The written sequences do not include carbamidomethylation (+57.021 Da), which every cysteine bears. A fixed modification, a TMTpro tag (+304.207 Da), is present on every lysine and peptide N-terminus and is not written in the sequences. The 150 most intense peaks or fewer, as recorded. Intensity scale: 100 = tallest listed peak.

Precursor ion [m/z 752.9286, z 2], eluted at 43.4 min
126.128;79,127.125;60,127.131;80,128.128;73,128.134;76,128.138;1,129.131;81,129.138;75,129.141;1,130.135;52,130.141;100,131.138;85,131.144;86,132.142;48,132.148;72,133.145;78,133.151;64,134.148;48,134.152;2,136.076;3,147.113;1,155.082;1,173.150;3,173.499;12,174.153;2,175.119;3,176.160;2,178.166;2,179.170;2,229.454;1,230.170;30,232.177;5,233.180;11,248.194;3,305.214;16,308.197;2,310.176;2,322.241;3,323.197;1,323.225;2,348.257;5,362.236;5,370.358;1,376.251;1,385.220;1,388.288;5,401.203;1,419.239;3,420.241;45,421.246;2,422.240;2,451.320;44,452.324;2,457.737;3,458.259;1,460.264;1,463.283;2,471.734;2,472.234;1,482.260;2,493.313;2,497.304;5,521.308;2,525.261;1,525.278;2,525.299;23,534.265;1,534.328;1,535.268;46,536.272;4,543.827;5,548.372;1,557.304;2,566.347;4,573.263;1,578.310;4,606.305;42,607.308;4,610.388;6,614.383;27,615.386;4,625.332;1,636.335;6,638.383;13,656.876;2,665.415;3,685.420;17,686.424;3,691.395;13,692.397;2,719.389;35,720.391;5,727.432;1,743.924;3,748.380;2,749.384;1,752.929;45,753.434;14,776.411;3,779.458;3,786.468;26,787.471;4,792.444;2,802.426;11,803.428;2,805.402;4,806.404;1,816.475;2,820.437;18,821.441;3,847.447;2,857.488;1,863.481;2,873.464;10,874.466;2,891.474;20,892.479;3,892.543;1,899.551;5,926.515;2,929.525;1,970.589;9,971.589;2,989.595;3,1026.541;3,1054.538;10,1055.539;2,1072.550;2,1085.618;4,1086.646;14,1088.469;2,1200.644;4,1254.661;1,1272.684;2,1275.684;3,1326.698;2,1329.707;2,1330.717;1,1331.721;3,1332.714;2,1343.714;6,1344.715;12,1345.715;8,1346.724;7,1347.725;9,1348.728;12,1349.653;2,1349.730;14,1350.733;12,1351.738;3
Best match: DDAITAYK [very strong, 99%]
Chemical formula: C55[13C]14H111N11[15N]4O21; Precursor error: -0.2 ppm; Intensity explained: 83%; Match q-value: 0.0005; Protein: Polymerase delta-interacting protein 3 (Poldip3, A6HT84); Order taken from the database: none
Ion assignments:
126.128: reporter ion
127.125: reporter ion
127.131: reporter ion
128.128: reporter ion
128.134: reporter ion
128.138: reporter ion
129.131: reporter ion
129.138: reporter ion
129.141: reporter ion
130.135: reporter ion
130.141: reporter ion
131.138: reporter ion
131.144: reporter ion
132.142: reporter ion
132.148: reporter ion
133.145: reporter ion
133.151: reporter ion
134.148: reporter ion
134.152: reporter ion
136.076: imm. Y
305.214: whole tag
385.220: y4-NH3 2+
401.203: int. DAIT
420.241: b1
421.246: b1 M+1
451.320: y1
452.324: y1 M+1
535.268: b2
536.272: b2 M+1
578.310: a3
606.305: b3
607.308: b3 M+1
614.383: y2
615.386: y2 M+1
685.420: y3
686.424: y3 M+1
691.395: a4
692.397: a4 M+1
719.389: b4
720.391: b4 M+1
743.924: prec-H2O 2+
752.929: prec 2+
753.434: prec 2+ M+1
786.468: y4
787.471: y4 M+1
792.444: a5
802.426: b5-H2O
803.428: b5-H2O M+1
820.437: b5
821.441: b5 M+1
863.481: a6
873.464: b6-H2O
874.466: b6-H2O M+1
891.474: b6
892.479: b6 M+1
899.551: y5
970.589: y6
971.589: y6 M+1
1026.541: a7
1054.538: b7
1055.539: b7 M+1
1085.618: y7
Probable second peptide in the scan: DPPLNVDK/2 at m/z 753.44, with y2 566.347, y3 665.415, b4 727.432, y4 779.458, y5 892.543, y6 989.595, y7 1086.646

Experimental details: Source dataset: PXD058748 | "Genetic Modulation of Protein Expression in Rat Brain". In terms of species, the sample is from Rattus norvegicus. Conditions of this sample: material: whole brain. Enzyme: trypsin. Setup: Orbitrap Fusion, HCD.